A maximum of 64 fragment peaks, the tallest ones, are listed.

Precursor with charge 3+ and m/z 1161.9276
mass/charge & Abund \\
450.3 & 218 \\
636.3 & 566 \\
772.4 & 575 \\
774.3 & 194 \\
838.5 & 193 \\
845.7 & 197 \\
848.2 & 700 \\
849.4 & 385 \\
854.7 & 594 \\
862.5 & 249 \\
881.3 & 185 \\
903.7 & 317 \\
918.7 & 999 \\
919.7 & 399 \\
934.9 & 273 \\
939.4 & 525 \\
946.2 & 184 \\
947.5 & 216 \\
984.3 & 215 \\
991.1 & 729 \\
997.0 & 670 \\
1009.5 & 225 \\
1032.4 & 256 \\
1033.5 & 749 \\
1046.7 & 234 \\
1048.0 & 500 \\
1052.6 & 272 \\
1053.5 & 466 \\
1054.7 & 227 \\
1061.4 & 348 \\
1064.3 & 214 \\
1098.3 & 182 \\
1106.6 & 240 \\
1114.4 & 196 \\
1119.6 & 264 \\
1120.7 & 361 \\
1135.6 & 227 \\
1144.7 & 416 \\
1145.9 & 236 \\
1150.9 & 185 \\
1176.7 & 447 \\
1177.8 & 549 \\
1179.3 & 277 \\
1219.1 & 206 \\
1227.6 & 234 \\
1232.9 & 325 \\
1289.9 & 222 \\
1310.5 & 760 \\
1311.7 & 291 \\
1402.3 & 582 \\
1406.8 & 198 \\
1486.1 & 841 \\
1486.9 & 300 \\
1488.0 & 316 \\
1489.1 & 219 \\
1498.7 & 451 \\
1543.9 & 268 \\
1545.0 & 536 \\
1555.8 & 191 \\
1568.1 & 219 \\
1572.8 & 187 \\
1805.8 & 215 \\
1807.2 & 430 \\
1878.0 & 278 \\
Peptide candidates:
  [+229.1629]-DLGSIFM[+15.9949]SYGNIYVASC[+57.0215]AIGSNPGQFLK[+229.1629]	0.90
PTMs: a TMT 6/10/11-plex tag on the N-terminus, oxidation on M7, carbamidomethylation on C17 and a TMT 6/10/11-plex tag on K28; Chemical formula: C151[13C]8H245N35[15N]2O46S2; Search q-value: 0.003; Order not fixed by the main ion series: D1-F6, S8-I12, Y13-V14, S16-A18, P23-Q25, F26-K28
What each peak is: 636.3 -> y3, 862.5 -> b6, 903.7 -> b14 2+, 918.7 -> y6, 919.7 -> y6 isotope, 939.4 -> b15 2+, 1009.5 -> b7, 1032.4 -> y7, 1053.5 -> b17-H2O 2+, 1098.3 -> b18 2+, 1119.6 -> y8, 1176.7 -> y9, 1289.9 -> y10, 1543.9 -> b12, 1805.8 -> b14

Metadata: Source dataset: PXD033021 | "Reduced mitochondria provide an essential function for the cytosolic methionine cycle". Species sampled: Paratrimastix pyriformis. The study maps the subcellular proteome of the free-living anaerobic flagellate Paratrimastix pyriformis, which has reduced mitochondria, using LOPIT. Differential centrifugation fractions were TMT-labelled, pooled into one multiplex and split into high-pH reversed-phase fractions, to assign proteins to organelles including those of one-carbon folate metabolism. Sample conditions: material: cells; tmt channels: differential centrifugation subcellular fractions (LOPIT). Digestion was done with trypsin. Instrument: Orbitrap Fusion (fragmentation by CID). Fragment tolerance: 0.5 m/z.